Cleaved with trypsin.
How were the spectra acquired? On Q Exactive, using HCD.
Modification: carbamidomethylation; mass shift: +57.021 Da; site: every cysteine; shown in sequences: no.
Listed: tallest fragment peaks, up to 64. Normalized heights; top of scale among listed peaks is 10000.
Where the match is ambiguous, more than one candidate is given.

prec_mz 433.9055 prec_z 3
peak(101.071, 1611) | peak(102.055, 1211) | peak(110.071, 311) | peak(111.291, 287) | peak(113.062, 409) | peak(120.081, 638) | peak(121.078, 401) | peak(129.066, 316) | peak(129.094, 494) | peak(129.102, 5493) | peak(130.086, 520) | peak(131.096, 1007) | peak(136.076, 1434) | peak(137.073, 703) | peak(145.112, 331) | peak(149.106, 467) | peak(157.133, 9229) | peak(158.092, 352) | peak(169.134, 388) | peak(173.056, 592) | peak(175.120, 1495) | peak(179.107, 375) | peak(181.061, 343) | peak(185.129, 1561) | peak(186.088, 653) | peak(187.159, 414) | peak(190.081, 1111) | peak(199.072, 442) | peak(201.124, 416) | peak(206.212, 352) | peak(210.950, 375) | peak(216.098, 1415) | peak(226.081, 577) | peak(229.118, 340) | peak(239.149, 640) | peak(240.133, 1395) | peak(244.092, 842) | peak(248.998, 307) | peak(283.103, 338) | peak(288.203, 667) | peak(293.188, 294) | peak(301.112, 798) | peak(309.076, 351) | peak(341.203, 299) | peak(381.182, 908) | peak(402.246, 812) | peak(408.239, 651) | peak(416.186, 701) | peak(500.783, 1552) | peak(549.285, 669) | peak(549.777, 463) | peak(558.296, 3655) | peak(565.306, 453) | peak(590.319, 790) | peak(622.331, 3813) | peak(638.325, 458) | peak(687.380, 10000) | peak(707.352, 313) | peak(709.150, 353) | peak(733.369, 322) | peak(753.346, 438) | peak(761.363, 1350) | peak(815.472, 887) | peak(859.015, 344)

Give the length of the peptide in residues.
13 amino acid residues.

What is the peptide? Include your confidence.
AIDGQKPGTSGLR
Conf.: 99%

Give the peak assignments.
687.380 [y7], 157.133 [a2], 558.296 [y11++], 101.071 [Imm-Q], 185.129 [b2], 500.783 [y10++], 175.120 [y1], 815.472 [y8], 301.112 [int. DGQ], 590.319 [y6], 549.285 [y11-H2O++], 288.203 [y2], 186.088 [int. GQ], 408.239 [y8++], 173.056 [int. DG], 549.777 [y11-NH3++], 201.124 [int. ID-CO], 158.092 [y1-NH3], 229.118 [int. ID]

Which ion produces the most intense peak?
The peak at m/z 687.380 is the ion y7, which here means the last 7 residues (PGTSGLR), charge 1+.

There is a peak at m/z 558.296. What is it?
The ion y11++ gives the peak at m/z 558.296; it corresponds to the last 11 residues (DGQKPGTSGLR), charge 2+.

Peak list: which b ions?
b2.